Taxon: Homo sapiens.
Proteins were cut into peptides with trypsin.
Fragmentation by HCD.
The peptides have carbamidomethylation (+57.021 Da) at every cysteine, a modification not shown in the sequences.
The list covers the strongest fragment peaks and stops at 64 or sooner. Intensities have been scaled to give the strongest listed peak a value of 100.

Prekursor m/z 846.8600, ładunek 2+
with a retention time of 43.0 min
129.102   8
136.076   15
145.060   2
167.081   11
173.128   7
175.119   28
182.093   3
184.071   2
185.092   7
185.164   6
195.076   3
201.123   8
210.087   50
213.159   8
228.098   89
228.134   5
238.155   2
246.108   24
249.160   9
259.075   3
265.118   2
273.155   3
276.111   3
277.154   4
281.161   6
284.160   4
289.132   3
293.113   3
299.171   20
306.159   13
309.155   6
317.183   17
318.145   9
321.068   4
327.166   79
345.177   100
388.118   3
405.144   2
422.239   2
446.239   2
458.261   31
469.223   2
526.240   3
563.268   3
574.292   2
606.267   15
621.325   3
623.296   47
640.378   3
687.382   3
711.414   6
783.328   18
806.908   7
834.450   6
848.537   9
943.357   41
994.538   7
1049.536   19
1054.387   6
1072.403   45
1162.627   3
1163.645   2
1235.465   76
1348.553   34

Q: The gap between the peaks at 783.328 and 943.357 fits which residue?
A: The gap equals 160.029 and corresponds to cysteine (C) with carbamidomethylation, which has a residue mass of 160.031.

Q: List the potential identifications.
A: (+43.01)-TTVLYECCPGYMR [0.99]

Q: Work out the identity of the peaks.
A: 136.076 is Imm-Y, 145.060 is b1, 173.128 is internal TV-CO, 175.119 is y1, 185.164 is internal VL-CO, 201.123 is internal TV, 213.159 is internal VL, 228.098 is b2-H2O, 246.108 is b2, 249.160 is internal LY-CO, 265.118 is internal YE-CO, 277.154 is internal LY, 289.132 is y2-NH3, 293.113 is internal YE, 306.159 is y2, 317.183 is a3, 318.145 is internal PGY, 321.068 is internal CC, 327.166 is b3-H2O, 345.177 is b3, 458.261 is b4, 469.223 is y3, 526.240 is y4, 606.267 is y5-NH3, 621.325 is b5, 623.296 is y5, 783.328 is y6, 943.357 is y7, 1054.387 is y8-H2O, 1072.403 is y8, 1235.465 is y9, 1348.553 is y10

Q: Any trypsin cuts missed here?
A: Zero missed sites.

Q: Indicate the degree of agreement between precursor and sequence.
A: The error is -3.0 ppm, given a calculated m/z of 846.8626.

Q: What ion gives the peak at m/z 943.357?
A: mz=943.357; ion=y7; description=the last 7 residues (CCPGYMR), charge 1+